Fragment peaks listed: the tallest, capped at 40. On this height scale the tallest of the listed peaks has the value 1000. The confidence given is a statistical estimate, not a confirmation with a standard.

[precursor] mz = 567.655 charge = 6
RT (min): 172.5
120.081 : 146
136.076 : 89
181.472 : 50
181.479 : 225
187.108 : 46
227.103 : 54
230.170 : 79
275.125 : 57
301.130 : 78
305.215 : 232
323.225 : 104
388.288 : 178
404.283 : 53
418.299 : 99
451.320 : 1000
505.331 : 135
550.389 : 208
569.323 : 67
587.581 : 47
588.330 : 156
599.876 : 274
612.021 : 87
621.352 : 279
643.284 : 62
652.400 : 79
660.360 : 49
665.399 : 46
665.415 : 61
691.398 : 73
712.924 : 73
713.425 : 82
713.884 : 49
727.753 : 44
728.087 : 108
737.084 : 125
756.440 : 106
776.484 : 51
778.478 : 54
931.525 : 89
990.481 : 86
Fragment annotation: 451.320: y1, 550.389: y2, 665.415: y3, 418.299: b1, 505.331: b2, 652.400: b3, 599.876: b5 2+, 712.924: b7 2+, 756.440: b8 2+, 569.323: b10 3+, 588.330: b11 3+, 931.525: b12 2+, 621.352: b12 3+, 691.398: b14 3+, 737.084: b15 3+, 227.103: int(PE), 275.125: int(HH), 301.130: int(HY), 120.081: imm(F), 136.076: imm(Y), 305.215: intact tag, 713.425: b7 2+ isotope
Matches:
1) (+304.21)-ISFNK(+304.21)PESHGGVPIHHYQVDVK(+304.21) (firm, 99%)
PTMs: a TMTpro tag on the N-terminus, a TMTpro tag on K5 and a TMTpro tag on K22
Matched intensity: 72%
Taxon: Mus musculus
Neutral mass: 3399.886 Da
Residues the ladder does not order: N4-K5, P6-E7, H9-G10, P13-I14, H16-V19

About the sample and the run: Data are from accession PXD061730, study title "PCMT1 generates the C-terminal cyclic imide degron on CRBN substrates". Species in the dataset: Homo sapiens and Mus musculus. Peptides were produced with trypsin as the protease. Mass spectrometer Orbitrap Eclipse, fragmentation HCD.